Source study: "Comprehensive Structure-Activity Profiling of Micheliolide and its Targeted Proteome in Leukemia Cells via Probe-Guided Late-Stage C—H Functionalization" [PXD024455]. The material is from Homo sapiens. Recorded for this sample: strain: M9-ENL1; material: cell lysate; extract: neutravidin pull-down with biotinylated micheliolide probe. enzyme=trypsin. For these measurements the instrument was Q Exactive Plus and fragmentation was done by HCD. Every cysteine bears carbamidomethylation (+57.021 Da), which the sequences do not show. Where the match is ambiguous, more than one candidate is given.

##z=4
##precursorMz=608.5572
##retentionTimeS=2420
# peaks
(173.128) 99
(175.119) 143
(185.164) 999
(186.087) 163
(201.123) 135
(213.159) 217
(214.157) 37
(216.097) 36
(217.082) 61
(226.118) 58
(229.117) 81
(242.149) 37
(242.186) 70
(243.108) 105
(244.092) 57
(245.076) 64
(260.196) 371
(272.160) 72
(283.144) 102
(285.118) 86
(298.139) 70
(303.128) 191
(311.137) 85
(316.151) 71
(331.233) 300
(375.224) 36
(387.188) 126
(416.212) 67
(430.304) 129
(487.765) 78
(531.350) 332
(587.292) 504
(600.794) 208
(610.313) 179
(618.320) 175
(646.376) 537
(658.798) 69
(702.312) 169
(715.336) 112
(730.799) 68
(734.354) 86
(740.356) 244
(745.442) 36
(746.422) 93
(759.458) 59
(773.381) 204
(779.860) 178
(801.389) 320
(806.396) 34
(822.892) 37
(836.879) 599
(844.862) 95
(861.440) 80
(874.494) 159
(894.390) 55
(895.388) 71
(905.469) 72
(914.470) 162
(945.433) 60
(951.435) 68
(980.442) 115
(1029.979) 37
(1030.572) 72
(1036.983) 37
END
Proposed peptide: LVEDEERRWTDENIDTVALK
Reliability: 99%
Formula: C104H167N29O38 | Calculated mass: 2430.2027 Da | Mass error: -1.2 ppm | Cleavages seen: 10 of 19 | Protein: Cytoplasmic dynein 1 heavy chain 1 (DYNC1H1, Q14204) | Position in protein: 2837-2856 | Organism: Homo sapiens | Order not fixed by the main ion series: E3-D11, L19-K20
Fragment matches:
173.128  int(TV-CO)
185.164  a2+
201.123  int(TV)
213.159  b2+
216.097  int(EN-CO)
217.082  int(TD)
229.117  int(VE)
242.186  y2-H2O+
244.092  int(EN)
245.076  int(ED)
260.196  y2+
272.160  int(TVA)
298.139  int(DTV-H2O)
316.151  int(DTV)
331.233  y3+
387.188  int(DTVA)
430.304  y4+
531.350  y5+
646.376  y6+
715.336  b11++
740.356  y18+++
759.458  y7+
773.381  y19+++
779.860  b12++
836.879  b13++
914.470  y15-H2O++